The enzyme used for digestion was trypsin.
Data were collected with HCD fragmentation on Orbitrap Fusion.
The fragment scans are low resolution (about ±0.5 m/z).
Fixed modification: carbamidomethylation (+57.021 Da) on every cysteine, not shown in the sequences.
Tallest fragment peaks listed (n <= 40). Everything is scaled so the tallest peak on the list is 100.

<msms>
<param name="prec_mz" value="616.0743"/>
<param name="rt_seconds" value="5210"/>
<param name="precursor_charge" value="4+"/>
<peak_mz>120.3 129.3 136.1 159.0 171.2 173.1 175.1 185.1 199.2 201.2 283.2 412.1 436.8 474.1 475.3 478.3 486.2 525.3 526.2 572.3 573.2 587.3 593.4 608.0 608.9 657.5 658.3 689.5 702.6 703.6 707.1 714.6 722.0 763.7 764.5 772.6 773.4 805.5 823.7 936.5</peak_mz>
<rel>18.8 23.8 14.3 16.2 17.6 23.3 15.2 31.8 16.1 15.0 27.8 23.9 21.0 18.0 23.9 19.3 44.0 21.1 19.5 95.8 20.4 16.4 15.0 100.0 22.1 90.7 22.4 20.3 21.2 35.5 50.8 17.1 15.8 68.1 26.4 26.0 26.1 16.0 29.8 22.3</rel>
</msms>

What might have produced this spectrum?
* FYTPENAILVVAGDVTPDEVRR: 99%

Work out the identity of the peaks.
175.1 = y1; 436.8 = y7++; 486.2 = y8++; 572.3 = y10++; 608.0 = y11++; 657.5 = y12++; 707.1 = y13++; 763.7 = y14++; 412.1 = b3; 936.5 = b8; 805.5 = b7-H2O; 283.2 = a2; 136.1 = Imm-Y